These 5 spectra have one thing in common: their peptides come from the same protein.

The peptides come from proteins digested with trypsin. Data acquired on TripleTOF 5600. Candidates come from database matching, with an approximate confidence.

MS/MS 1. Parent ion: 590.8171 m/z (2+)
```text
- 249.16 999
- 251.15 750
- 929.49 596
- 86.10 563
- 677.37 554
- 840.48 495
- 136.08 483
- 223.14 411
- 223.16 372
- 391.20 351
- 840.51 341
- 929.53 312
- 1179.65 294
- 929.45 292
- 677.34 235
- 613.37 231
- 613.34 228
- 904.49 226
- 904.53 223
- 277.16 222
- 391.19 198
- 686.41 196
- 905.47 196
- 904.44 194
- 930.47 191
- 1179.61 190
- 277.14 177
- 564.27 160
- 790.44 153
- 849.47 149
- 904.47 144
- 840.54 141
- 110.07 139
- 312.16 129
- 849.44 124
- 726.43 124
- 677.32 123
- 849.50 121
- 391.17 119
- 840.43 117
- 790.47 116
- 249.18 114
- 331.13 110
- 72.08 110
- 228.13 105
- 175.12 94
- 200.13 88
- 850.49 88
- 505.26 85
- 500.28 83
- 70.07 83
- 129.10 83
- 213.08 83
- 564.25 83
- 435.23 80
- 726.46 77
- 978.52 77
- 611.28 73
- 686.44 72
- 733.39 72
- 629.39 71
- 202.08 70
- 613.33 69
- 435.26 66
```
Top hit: YINIIEIM(+15.99)R, near certain
What each peak is: 175.12 is y1; 435.23 is y3; 564.27 is y4; 677.37 is y5; 790.44 is y6; 904.49 is y7; 277.16 is b2; 391.20 is b3; 613.37 is y5-CH4SO; 500.28 is y8-H2O^2; 249.16 is a2; 86.10 is Imm-L/I; 136.08 is Imm-Y

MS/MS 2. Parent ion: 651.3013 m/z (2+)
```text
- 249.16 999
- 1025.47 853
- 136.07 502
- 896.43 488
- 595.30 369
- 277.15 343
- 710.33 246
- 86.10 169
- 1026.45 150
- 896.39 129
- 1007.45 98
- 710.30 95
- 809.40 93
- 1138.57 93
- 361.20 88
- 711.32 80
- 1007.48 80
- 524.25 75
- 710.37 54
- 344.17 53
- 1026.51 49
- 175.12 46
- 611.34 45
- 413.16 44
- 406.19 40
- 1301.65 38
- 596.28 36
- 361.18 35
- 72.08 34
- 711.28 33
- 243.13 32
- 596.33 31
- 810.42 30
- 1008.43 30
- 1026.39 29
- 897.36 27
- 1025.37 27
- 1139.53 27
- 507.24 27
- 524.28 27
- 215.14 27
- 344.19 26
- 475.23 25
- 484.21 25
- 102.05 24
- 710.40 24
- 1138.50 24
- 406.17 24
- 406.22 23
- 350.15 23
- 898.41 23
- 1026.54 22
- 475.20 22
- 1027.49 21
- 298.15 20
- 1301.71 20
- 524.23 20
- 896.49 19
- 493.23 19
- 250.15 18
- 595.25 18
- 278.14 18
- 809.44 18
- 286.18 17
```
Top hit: YLESVDAYWR, near certain
What each peak is: 175.12 is y1; 361.20 is y2; 524.25 is y3; 595.30 is y4; 710.33 is y5; 809.40 is y6; 896.43 is y7; 1025.47 is y8; 1138.57 is y9; 277.15 is b2; 406.19 is b3; 493.23 is b4; 344.17 is y2-NH3; 507.24 is y3-NH3; 1007.45 is y8-H2O; 1008.43 is y8-NH3; 475.23 is b4-H2O; 249.16 is a2; 215.14 is internal LE-CO; 243.13 is internal LE; 350.15 is internal YW; 72.08 is Imm-V; 86.10 is Imm-L/I; 102.05 is Imm-E; 136.07 is Imm-Y

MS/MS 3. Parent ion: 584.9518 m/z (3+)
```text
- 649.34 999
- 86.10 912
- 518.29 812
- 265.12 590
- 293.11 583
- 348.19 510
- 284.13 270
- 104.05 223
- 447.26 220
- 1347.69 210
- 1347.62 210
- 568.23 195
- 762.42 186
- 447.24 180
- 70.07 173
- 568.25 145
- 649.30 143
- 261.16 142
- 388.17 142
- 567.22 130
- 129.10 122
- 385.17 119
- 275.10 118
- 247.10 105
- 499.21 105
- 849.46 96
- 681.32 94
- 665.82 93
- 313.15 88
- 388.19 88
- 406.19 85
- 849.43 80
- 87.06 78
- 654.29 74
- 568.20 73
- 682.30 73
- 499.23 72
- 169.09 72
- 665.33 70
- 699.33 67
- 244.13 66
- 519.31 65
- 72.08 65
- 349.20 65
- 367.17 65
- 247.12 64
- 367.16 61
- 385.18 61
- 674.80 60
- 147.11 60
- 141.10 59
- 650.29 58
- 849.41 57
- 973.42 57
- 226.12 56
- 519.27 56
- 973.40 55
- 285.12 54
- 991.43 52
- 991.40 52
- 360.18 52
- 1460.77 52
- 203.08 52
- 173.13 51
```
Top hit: EYLPADTNSLMAVSNK, near certain
What each peak is: 147.11 is y1; 261.16 is y2; 348.19 is y3; 447.26 is y4; 518.29 is y5; 649.34 is y6; 762.42 is y7; 849.46 is y8; 1347.69 is y13; 1460.77 is y14; 293.11 is b2; 406.19 is b3; 991.43 is b9; 244.13 is y2-NH3; 665.33 is y13-H2O^2; 665.82 is y13-NH3^2; 275.10 is b2-H2O; 388.19 is b3-H2O; 973.42 is b9-H2O; 265.12 is a2; 284.13 is internal PAD; 385.17 is internal PADT; 499.21 is internal PADTN; 70.07 is Imm-P; 72.08 is Imm-V; 86.10 is Imm-L/I; 87.06 is Imm-N; 104.05 is Imm-M

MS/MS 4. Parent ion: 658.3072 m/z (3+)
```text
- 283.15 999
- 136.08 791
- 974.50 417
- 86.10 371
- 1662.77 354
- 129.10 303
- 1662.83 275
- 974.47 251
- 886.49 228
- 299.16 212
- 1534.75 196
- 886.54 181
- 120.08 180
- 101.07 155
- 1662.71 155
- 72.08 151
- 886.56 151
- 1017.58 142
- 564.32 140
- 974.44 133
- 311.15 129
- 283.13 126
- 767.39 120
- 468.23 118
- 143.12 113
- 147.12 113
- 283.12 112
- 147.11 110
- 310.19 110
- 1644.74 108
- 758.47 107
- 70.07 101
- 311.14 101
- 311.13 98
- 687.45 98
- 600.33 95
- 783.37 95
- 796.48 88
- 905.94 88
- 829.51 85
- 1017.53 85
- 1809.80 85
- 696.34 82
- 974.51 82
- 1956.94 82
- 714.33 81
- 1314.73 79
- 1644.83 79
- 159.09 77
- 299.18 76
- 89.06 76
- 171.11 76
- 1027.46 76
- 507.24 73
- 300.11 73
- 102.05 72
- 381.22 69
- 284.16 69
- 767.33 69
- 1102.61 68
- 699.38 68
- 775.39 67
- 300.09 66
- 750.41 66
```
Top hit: YFEGMGWKPYFVSAYK, near certain
What each peak is: 147.12 is y1; 310.19 is y2; 381.22 is y3; 468.23 is y4; 284.16 is y5^2; 974.50 is y8; 1102.61 is y9; 767.39 is y13^2; 1662.77 is y14; 1809.80 is y15; 311.14 is b2; 129.10 is y1-H2O; 1644.83 is y14-H2O; 283.15 is a2; 70.07 is Imm-P; 72.08 is Imm-V; 102.05 is Imm-E; 120.08 is Imm-F; 136.08 is Imm-Y

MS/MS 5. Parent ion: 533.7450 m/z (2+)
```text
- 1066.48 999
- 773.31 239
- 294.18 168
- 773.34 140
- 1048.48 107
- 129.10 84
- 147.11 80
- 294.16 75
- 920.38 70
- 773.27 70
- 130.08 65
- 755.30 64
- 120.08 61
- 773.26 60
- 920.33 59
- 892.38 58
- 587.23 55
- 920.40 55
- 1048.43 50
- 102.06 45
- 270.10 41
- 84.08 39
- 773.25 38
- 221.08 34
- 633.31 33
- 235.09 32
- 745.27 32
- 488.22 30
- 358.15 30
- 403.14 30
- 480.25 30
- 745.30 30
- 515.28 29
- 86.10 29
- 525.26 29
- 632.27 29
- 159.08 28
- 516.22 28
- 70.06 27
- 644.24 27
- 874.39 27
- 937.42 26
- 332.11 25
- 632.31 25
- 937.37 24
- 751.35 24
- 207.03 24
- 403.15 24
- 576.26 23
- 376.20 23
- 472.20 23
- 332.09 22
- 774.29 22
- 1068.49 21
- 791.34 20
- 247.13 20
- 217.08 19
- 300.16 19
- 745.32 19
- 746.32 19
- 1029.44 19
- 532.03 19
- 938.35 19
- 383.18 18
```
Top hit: EADRDGEFK, near certain
What each peak is: 147.11 is y1; 294.18 is y2; 480.25 is y4; 751.35 is y6; 376.20 is y6^2; 937.42 is y8; 472.20 is b4; 587.23 is b5; 644.24 is b6; 773.31 is b7; 920.38 is b8; 129.10 is y1-H2O; 130.08 is y1-NH3; 920.40 is y8-NH3; 755.30 is b7-H2O; 102.06 is a1; 745.30 is a7; 84.08 is Imm-K-NH3; 120.08 is Imm-F

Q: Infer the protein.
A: Phosphoketolase (Lreu_1686, A5VM51, Limosilactobacillus reuteri).

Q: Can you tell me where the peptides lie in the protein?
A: YLESVDAYWR (10-19), YFEGMGWKPYFVSAYK (225-240), EADRDGEFK (241-249), EYLPADTNSLMAVSNK (569-584), YINIIEIMR (666-674).

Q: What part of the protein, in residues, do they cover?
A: 7% of the protein: 60 of 803 residues.